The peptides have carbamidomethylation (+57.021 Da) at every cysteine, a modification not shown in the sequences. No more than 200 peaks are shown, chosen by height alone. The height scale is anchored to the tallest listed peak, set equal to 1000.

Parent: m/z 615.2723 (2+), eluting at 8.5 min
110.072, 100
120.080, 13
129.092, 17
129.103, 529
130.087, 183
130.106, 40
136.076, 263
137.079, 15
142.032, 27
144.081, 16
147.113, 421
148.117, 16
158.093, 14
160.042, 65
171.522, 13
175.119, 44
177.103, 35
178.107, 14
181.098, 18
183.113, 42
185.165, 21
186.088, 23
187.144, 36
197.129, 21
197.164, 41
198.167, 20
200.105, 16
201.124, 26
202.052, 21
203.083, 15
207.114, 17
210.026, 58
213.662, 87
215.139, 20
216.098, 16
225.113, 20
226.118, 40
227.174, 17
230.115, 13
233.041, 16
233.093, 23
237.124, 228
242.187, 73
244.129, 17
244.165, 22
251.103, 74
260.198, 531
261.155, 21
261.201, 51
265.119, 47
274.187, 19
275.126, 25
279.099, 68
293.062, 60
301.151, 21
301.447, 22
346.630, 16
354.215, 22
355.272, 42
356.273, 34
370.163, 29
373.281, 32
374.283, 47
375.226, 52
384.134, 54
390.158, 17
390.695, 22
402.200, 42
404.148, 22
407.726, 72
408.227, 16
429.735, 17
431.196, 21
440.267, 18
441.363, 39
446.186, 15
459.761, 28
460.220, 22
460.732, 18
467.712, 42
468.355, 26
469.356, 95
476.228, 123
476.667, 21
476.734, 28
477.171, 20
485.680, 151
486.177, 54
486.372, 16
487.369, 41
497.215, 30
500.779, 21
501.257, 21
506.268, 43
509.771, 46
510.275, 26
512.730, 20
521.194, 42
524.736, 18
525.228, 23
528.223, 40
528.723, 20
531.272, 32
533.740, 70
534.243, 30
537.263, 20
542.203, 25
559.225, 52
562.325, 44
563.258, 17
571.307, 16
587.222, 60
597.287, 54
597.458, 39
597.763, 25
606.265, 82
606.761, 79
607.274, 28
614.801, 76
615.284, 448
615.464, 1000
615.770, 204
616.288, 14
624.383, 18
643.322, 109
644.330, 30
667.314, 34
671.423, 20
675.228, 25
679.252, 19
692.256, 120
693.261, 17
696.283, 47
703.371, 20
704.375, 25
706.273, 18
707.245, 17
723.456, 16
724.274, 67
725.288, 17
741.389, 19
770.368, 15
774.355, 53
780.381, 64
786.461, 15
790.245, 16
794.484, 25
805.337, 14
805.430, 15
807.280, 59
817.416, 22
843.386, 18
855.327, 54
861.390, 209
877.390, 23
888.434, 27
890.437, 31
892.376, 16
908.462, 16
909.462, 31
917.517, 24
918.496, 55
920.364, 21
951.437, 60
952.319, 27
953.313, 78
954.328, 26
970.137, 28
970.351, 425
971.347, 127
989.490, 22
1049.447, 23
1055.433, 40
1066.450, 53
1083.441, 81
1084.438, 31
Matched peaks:
147.113: y1
260.198: y2
375.226: y3
506.268: y4
643.322: y5
780.381: y6
390.695: y6 2+
951.437: y8
476.228: y8 2+
533.740: y9 2+
279.099: b2
587.222: b5
724.274: b6
855.327: b7
970.351: b8
485.680: b8 2+
1083.441: b9
129.103: y1-H2O
130.087: y1-NH3
242.187: y2-H2O
877.390: y7-NH3
467.712: y8-NH3 2+
1049.447: y9-NH3
524.736: y9-H2O 2+
525.228: y9-NH3 2+
706.273: b6-H2O
707.245: b6-NH3
953.313: b8-NH3
476.667: b8-H2O 2+
251.103: a2
559.225: a5
696.283: a6
1055.433: a9
606.265: prec-H2O 2+
275.126: int. HH
384.134: int. HMD
521.194: int. HHMD
110.072: Imm-H
136.076: Imm-Y
130.106: y1-H2O isotope
137.079: Imm-Y isotope
148.117: y1 isotope
261.201: y2 isotope
477.171: b8-H2O 2+ isotope
534.243: y9 2+ isotope
644.330: y5 isotope
971.347: b8 isotope
1084.438: b9 isotope
Best match: YDGNHHMDIK - very strong
Mods: none
Formula: C52H76N16O17S
Monoisotopic mass: 1228.5295 Da
Precursor mass error: +0.4 ppm
Cleavages seen: 8 of 9
Source protein: Zonadhesin, like isoform X1 (zanl, A0AC58FX22)
Measured neutral mass: 1228.530 Da

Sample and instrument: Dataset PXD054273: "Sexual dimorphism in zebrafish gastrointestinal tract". Origin (species): Danio rerio. The sample: material: gastrointestinal tract. Digestion of the proteins employed trypsin. The instrument in this experiment was Q Exactive HF; ions were fragmented by HCD.